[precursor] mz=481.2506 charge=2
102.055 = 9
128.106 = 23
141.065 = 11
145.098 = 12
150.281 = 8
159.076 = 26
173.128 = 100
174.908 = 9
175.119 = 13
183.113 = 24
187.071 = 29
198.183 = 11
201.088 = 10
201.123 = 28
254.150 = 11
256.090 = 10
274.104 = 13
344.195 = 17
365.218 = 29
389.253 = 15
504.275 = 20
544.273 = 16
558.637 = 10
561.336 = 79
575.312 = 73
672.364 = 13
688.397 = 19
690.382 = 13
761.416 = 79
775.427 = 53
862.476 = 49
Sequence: GESIADTIR
Certainty: firm, 99%
Mods: none; Molecular formula: C39H68N12O16; Precursor error: -1.0 ppm; Explained intensity: 34%; Backbone bonds with an ion: 6 of 8; Precursor neutral mass: 960.487 Da
Annotated peaks:
575.31 y_5
775.43 y_7
187.07 b_2
159.08 a_2
504.28 y_4
688.40 y_6
389.25 y_3
274.10 b_3
175.12 y_1
256.09 b_3-H2O
102.06 immonium E
Another precursor seems to contribute: VTAEPVFAK, charge 2, m/z 481.27; its peaks: b_2 201.12, y_3 365.22, y_5 561.34, y_6 690.38, y_7 761.42

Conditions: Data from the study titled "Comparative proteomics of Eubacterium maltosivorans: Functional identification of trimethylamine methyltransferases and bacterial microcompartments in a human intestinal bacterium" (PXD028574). Sampled organism(s): Eubacterium maltosivorans. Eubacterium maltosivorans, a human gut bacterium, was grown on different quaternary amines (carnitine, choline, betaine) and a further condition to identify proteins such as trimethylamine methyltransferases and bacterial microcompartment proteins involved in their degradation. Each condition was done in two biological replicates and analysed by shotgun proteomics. Cell pellets were sonicated, reduced (DTT), denatured (urea), alkylated (acrylamide), cleaned up by PAC on speedbeads, trypsin-digested overnight; peptides analysed by nanoLC-MS/MS on an Orbitrap Exploris 480. The sample: material: cells; medium: basal medium with 2.5 g/L peptone and 2.5 g/L yeast extract; treatment: carnitine; dose: 20 mM; time: late exponential phase. Enzyme: trypsin. Fragmentation by HCD; spectra measured on Orbitrap Exploris 480.